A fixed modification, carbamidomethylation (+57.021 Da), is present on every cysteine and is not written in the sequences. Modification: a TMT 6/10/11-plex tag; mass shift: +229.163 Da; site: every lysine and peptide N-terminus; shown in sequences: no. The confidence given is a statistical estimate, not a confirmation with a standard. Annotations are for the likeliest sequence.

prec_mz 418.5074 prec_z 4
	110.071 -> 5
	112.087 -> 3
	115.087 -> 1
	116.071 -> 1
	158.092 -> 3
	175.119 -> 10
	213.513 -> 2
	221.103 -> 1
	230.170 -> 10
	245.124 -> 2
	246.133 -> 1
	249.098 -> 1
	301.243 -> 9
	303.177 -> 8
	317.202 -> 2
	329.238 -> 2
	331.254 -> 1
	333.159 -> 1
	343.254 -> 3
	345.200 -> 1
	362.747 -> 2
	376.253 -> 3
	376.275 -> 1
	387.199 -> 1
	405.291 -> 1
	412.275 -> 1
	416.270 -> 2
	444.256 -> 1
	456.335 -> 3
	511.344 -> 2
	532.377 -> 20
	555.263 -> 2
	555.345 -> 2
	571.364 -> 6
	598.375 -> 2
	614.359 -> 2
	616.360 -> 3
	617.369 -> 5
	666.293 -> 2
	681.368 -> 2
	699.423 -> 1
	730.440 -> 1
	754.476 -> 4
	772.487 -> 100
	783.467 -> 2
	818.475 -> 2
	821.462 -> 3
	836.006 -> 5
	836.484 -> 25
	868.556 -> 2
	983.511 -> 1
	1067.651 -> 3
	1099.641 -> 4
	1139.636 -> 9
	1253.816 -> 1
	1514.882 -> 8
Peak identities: 175.12 y1 +R, 532.38 y2 +K, 1099.64 y7, 317.20 b1 +S, 416.27 b2 +V, 783.47 b5 +RPN, 1139.64 b8 +LQD, 158.09 y1-17, 555.35 b3-17, 836.01 precursor^2+, 112.09 imm. R-17, 230.17 whole tag
Sequences that fit:
1. SVRPNLQDKR, probability 99%
Mods: only the fixed ones
Elemental formula: C66[13C]8H129N21[15N]2O20
Error: +0.7 ppm
Backbone bonds with an ion: 6 of 9
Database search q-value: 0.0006
Order not shown by the fragments: P4-N5, L6-D8

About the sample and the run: The sample was prepared from Homo sapiens. Sample details: material: esophageal biopsy; multiplexed: Barrett's esophagus, paired adjacent normal and non-Barrett's control biopsies. The digestion used trypsin. Acquired on Q Exactive HF-X. Charge deconvolution was applied to those fragments whose charge was readable.